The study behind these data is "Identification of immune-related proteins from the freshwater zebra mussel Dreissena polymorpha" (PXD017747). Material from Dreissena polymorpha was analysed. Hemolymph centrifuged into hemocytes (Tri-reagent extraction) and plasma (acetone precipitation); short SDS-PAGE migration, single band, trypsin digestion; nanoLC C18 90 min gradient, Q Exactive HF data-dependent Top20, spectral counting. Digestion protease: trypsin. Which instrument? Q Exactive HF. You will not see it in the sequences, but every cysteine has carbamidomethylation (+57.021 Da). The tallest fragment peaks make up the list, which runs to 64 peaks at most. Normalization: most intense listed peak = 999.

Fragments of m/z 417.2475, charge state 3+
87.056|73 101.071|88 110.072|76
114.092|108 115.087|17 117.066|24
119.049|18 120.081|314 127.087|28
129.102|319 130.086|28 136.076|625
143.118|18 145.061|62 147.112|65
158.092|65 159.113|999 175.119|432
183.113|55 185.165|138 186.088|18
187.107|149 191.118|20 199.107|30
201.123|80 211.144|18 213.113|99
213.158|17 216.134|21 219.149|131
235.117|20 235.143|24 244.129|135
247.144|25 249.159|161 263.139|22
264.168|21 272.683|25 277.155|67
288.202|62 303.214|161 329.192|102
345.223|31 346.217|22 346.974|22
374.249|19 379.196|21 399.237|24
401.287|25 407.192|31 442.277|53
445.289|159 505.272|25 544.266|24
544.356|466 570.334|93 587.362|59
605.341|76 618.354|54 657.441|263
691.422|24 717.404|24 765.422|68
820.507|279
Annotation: y1 +R = 175.119 | y2 +K = 303.214 | y3 +A = 374.249 | y4 +A = 445.289 | y5 +V = 544.356 | y5++ = 272.683 | y6 +I = 657.441 | y7 +Y = 820.507 | b2 +SV = 187.107 | y1-NH3 = 158.092 | y5-NH3++ = 264.168 | a2 = 159.113 | internal SG-CO = 117.066 | internal SG = 145.061 | internal IV-CO = 185.165 | internal IV = 213.158 | internal VY-CO = 235.143 | internal VSG = 244.129 | internal YI-CO = 249.159 | internal VY = 263.139 | internal YI = 277.155 | internal SGVY = 407.192 | imm(Y) = 136.076
Top candidate: SVSGVYIVAAKR
Assignment confidence: 0.99
Close rivals: none close
Modified residues: none
Calculated mass: 1248.7190 Da
Bonds covered: 8 of 11
Precursor neutral mass: 1248.721 Da